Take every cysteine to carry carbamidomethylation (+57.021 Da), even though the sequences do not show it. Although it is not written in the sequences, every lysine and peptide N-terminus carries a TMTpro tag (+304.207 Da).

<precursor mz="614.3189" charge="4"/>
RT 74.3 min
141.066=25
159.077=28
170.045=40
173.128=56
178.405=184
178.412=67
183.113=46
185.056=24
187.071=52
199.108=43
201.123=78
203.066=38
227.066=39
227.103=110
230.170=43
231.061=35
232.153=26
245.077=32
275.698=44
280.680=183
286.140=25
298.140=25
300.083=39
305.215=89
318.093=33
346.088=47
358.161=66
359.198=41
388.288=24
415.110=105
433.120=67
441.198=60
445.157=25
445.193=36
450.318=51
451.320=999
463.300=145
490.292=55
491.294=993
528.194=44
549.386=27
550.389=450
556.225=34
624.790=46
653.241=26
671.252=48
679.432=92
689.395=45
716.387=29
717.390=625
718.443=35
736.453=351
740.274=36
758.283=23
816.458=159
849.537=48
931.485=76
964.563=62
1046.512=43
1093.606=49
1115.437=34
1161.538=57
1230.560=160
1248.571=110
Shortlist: {"WPEVDDDSIEDLGEVK": "99%"}
Mods: only the fixed ones; Formula: C96[13C]14H170N20[15N]4O38; Mass error: +0.2 ppm; From protein: Density-regulated protein (DENR, O43583); Position in protein: 182-197; Protein's organism: Homo sapiens; Measured neutral mass: 2453.246 Da; Order not shown by the fragments: P2-E3
Assignments:
* 451.32 = y1
* 491.29 = b1
* 717.39 = b3
* 550.39 = y2
* 736.45 = y4
* 1230.56 = b8-H2O
* 816.46 = b4
* 463.30 = a1
* 227.10 = internal PE
* 1248.57 = b8
* 679.43 = y3
* 305.22 = cleaved tag
* 201.12 = internal SI
* 931.49 = b5
* 433.12 = internal DDDS
* 358.16 = internal IED
* 964.56 = y6
* 441.20 = internal PEVD
* 1161.54 = b7
* 173.13 = internal SI-CO
* 187.07 = internal GE
* 1093.61 = y7
* 671.25 = internal PEVDDD
* 849.54 = y5
* 346.09 = internal DDD
* 183.11 = internal SI-H2O
* 689.40 = a3
* 275.70 = y2++
* 199.11 = internal PE-CO
* 1046.51 = b6
* 300.08 = internal DDS-H2O
* 227.07 = internal ED-H2O
* 203.07 = internal DS
* 445.19 = internal DSIE
* 231.06 = internal DD
* 718.44 = y4-H2O
* 556.23 = internal PEVDD
* 318.09 = internal DDS
* 245.08 = internal ED
* 159.08 = internal GE-CO
* 286.14 = internal DLG
* 445.16 = internal VDDD
* 185.06 = internal DS-H2O

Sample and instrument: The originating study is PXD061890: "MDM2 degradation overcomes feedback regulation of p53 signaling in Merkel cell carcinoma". Sample source (organism): Homo sapiens. The peptides come from proteins digested with trypsin. Instrument: Orbitrap Fusion Lumos, HCD.